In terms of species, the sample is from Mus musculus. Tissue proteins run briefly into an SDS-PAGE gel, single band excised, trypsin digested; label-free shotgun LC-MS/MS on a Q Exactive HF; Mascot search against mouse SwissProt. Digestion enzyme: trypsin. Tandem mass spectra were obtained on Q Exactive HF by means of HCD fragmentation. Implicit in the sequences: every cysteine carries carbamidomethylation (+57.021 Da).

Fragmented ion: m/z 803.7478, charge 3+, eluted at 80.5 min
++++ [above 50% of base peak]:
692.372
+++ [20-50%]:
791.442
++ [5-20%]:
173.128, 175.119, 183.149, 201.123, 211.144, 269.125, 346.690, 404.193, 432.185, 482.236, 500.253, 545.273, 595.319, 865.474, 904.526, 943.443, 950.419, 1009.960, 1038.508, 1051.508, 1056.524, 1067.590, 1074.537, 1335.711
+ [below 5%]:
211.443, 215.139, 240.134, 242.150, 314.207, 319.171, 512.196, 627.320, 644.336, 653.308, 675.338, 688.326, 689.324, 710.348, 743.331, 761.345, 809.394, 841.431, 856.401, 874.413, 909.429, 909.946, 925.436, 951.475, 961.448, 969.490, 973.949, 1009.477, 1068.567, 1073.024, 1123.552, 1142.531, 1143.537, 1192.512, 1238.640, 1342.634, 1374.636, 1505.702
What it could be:
  SLLSGEETGSLPGNYLVPIYSGR - 99%
Modifications: none
Chemical formula: C107H169N27O36
Matched intensity: 70%
Protein: Myomesin-1 (Myom1, Q62234)
Residues: 133-155
Order not fixed by the main ion series: S1-L2, S4-G9, G13-N14, S21-G22
Ions assigned: 175.119 = y(1) +R | 319.171 = y(3) +SG | 482.236 = y(4) +Y | 595.319 = y(5) +I | 692.372 = y(6) +P | 346.690 = y(6)^2+ | 791.442 = y(7) +V | 904.526 = y(8) +L | 1067.590 = y(9) +Y | 1238.640 = y(11) +GN | 1335.711 = y(12) +P | 201.123 = b(2) +SL | 314.207 = b(3) +L | 874.413 = b(9) | 961.448 = b(10) +S | 1074.537 = b(11) +L | 1342.634 = b(14) +PGN | 1505.702 = b(15) +Y | 675.338 = y(6)-17 | 856.401 = b(9)-18 | 943.443 = b(10)-18 | 1056.524 = b(11)-18 | 173.128 = a(2) | 183.149 = int(LP-28) | 211.144 = int(LP) | 269.125 = int(PGN) | 432.185 = int(PGNY) | 545.273 = int(PGNYL) | 644.336 = int(PGNYLV)